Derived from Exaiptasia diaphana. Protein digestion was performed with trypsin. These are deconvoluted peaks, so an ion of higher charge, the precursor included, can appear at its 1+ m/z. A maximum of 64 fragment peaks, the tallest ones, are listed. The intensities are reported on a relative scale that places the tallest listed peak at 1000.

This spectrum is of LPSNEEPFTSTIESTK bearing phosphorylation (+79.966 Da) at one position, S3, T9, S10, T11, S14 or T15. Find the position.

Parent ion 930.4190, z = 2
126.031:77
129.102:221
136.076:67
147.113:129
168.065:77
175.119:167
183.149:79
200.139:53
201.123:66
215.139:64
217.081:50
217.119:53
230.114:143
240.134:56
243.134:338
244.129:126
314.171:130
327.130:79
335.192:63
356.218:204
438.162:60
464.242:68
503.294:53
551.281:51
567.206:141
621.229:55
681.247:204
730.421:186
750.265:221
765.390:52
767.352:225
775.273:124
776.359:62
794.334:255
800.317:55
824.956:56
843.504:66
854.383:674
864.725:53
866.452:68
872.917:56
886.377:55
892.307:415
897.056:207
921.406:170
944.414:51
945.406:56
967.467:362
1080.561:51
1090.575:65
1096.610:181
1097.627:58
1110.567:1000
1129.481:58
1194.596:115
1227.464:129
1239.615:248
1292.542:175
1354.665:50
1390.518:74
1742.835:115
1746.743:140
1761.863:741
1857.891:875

Site: S3. Peptide: LPS[+79.9663]NEEPFTSTIESTK. Take b6 at 750.265, y10 at 1110.567 and y11 at 1239.615: this evidence fits S3 and not T9. The signal assigned to b6 at 750.265, y10 at 1110.567 and y11 at 1239.615 is compatible with S3 and not with S10. Fits S3, not T11: b6 at 750.265, y10 at 1110.567 and y11 at 1239.615.

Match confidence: almost certain, 99%
Peak identities: y1 +K at 147.113, y3 +ST at 335.192, y4 +E at 464.242, y7 +STI at 765.390, y8 +T at 866.452, y10 +PF at 1110.567, y11 +E at 1239.615, y15 at 1746.743, b5 at 621.229, b6 +E at 750.265, y1-H2O at 129.102, y14-H3PO4^2 at 776.359, a2 at 183.149, prec-H2O^2 at 921.406